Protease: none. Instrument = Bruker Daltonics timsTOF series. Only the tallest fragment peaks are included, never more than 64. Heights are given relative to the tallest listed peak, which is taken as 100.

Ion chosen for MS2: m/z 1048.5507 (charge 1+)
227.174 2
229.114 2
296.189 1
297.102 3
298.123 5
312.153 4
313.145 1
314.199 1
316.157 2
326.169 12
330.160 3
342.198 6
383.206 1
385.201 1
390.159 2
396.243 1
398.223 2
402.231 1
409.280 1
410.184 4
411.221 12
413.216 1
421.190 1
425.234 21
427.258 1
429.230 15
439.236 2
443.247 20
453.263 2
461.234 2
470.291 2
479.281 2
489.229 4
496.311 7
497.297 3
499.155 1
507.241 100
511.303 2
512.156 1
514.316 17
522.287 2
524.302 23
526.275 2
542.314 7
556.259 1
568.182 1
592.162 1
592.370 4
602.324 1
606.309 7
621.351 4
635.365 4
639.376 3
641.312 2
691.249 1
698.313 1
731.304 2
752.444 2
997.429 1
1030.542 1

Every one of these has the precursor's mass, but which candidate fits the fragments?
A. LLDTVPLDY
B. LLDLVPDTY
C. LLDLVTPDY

Result: A, LLDTVPLDY.

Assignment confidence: confident
Labelled peaks: b2 227.174, internal LD 229.114, y2 297.102, internal LDT-18 312.153, a3 314.199, internal PLD 326.169, internal LDT 330.160, b3 342.198, y3 410.184, b4-18 425.234, internal LDTV 429.230, b4 443.247, y4-18 489.229, y4 507.241, a5 514.316, b5-18 524.302, b5 542.314, y5 606.309, b6-18 621.351, b6 639.376, b7 752.444, precursor-18 1030.542